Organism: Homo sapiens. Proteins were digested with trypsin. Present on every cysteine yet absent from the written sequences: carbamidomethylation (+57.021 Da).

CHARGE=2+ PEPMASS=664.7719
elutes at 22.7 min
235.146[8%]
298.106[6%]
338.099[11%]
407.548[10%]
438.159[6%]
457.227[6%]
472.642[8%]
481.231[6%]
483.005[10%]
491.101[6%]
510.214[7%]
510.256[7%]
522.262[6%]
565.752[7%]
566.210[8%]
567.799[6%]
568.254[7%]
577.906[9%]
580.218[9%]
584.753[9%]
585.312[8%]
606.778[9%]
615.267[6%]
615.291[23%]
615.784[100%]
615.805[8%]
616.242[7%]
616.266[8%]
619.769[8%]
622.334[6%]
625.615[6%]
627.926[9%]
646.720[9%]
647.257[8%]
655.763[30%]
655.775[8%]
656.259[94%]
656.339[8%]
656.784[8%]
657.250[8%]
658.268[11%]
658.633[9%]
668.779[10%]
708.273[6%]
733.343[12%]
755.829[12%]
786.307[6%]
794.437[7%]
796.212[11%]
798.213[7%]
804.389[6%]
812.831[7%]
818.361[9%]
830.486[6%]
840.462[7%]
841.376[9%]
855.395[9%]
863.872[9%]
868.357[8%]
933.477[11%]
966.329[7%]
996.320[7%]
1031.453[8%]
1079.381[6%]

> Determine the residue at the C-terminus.
Lysine, written K.

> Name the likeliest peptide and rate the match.
CHS[+79.9663]AEMLSVSK, 90%; alternatively CHSAEMLSVS[+79.9663]K, 5%; alternatively CHSAEMLS[+79.9663]VSK, 5%
The fragments leave the site open.

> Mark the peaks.
438.159 → b4-H3PO4+
584.753 → y10++
615.784 → prec-H3PO4++
655.763 → prec-H2O++
656.259 → prec-NH3++
796.212 → b6+
933.477 → y9-H3PO4+
996.320 → b8+
1031.453 → y9+

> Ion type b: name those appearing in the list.
b6 and b8.

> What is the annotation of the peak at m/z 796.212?
The ion b6+ accounts for m/z 796.212: the first 6 residues (CHSAEM), charge 1+.

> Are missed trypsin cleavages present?
There are none.